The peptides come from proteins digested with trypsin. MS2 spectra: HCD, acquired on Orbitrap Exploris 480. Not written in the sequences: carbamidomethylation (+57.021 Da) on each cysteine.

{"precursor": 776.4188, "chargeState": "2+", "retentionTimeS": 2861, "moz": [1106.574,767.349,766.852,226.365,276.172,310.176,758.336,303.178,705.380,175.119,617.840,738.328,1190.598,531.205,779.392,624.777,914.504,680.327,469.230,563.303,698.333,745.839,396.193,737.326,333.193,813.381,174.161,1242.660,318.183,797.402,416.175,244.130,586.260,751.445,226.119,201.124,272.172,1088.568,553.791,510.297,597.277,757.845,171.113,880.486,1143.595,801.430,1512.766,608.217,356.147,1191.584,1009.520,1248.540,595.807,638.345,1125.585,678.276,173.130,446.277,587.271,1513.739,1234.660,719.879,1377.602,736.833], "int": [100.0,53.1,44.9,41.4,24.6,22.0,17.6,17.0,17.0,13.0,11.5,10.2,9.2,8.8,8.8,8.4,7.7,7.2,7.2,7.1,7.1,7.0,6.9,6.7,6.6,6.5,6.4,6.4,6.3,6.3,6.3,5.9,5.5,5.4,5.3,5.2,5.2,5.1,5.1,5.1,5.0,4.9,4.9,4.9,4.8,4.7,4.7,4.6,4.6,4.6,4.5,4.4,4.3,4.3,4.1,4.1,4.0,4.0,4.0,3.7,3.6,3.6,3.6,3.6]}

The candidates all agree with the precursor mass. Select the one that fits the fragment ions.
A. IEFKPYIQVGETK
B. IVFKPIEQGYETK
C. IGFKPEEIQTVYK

Candidate C, IGFKPEEIQTVYK. For the b and y ions, the match counts are 1 for A, 2 for B and 18 for C.

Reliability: 90%
Identified fragments:
310.176 y2
510.297 y4
638.345 y5
751.445 y6
880.486 y7
1009.520 y8
1106.574 y9
553.791 y9++
1234.660 y10
617.840 y10++
719.879 y12++
171.113 b2
318.183 b3
446.277 b4
801.430 b7
914.504 b8
1143.595 b10
1242.660 b11
1088.568 y9-H2O
1125.585 b10-H2O
563.303 b10-H2O++
333.193 internal GFK
356.147 internal PEE
469.230 internal PEEI
698.333 internal PEEIQT